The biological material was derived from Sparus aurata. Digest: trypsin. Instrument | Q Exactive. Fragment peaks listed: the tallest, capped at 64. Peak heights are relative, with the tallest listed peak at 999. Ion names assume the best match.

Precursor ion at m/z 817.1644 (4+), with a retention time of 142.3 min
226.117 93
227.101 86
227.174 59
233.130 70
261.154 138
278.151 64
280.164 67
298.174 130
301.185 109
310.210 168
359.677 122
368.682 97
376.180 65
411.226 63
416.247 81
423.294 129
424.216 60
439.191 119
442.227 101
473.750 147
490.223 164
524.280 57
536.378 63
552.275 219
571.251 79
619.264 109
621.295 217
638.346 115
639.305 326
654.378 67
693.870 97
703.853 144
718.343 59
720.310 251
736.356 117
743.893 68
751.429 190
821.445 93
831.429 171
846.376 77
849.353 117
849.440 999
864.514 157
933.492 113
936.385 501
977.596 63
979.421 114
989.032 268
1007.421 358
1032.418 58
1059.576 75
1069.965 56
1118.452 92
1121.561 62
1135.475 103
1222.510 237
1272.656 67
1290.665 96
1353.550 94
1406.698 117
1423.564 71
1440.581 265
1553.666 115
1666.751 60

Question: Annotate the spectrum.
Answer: {"261.154": "y2", "376.180": "y3", "490.223": "y4", "619.264": "y5", "720.310": "y6", "849.353": "y7", "936.385": "y8", "1007.421": "y9", "1135.475": "y10", "1222.510": "y11", "1353.550": "y12", "1440.581": "y13", "1553.666": "y14", "1666.751": "y15", "439.191": "b4", "552.275": "b5", "639.305": "b6", "736.356": "b7", "368.682": "b7^2+", "849.440": "b8", "473.750": "b9^2+", "1059.576": "b10", "1290.665": "b13", "743.893": "b15^2+", "1118.452": "y10-NH3", "1423.564": "y13-NH3", "621.295": "b6-H2O", "718.343": "b7-H2O", "359.677": "b7-H2O^2+", "831.429": "b8-H2O", "1272.656": "b13-H2O", "524.280": "a5", "821.445": "a8", "227.174": "internal-LL", "280.164": "internal-LSP-H2O", "298.174": "internal-LSP", "310.210": "internal-PVL", "423.294": "internal-PVLL", "442.227": "internal-PLSGS", "536.378": "internal-PVLLI"}

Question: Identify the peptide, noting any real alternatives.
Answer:
#1 ETAHLSPIPLSGSPVLLISMSQASETENDNK [0.99]

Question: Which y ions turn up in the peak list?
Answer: y2, y3, y4, y5, y6, y7, y8, y9, y10, y11, y12, y13, y14 and y15.

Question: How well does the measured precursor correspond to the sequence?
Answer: The computed m/z is 817.1619; the error is therefore +3.1 ppm.